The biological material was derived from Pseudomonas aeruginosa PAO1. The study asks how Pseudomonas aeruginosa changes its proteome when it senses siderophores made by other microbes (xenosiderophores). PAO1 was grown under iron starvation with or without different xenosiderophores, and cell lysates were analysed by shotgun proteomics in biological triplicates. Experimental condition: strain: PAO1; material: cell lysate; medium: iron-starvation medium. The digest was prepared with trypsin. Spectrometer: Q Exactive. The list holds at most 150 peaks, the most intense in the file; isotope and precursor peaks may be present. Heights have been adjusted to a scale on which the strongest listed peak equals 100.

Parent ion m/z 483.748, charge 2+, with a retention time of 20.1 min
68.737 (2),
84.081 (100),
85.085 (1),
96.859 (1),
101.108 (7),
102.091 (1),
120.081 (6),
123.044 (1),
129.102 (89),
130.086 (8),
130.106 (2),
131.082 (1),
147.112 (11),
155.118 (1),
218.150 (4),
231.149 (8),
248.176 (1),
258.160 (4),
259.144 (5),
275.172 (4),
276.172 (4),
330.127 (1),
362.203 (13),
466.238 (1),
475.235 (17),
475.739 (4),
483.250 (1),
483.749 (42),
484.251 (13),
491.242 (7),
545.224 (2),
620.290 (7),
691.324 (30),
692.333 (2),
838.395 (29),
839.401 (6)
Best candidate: KFAEESGAK
Confidence in the match: firm
PTMs: none | Theoretical neutral mass: 965.4818 Da | Bond coverage: 8 of 8 | Taxon: Pseudomonas aeruginosa | Precursor neutral mass: 965.481 Da
Ion assignments: y1 (147.112), y2 (218.150), y3 (275.172), y4 (362.203), y5 (491.242), y6 (620.290), y7 (691.324), y8 (838.395), b2 (276.172), y1-H2O (129.102), y1-NH3 (130.086), b2-H2O (258.160), b2-NH3 (259.144), a1 (101.108), a2 (248.176), precursor-NH3++ (475.235), precursor++ (483.749), internal AEE (330.127), immonium K-NH3 (84.081), immonium F (120.081), immonium K-NH3 M+1 (85.085), y1-H2O M+1 (130.106), precursor-NH3++ M+1 (475.739), precursor++ M+1 (484.251), y7 M+1 (692.333), y8 M+1 (839.401)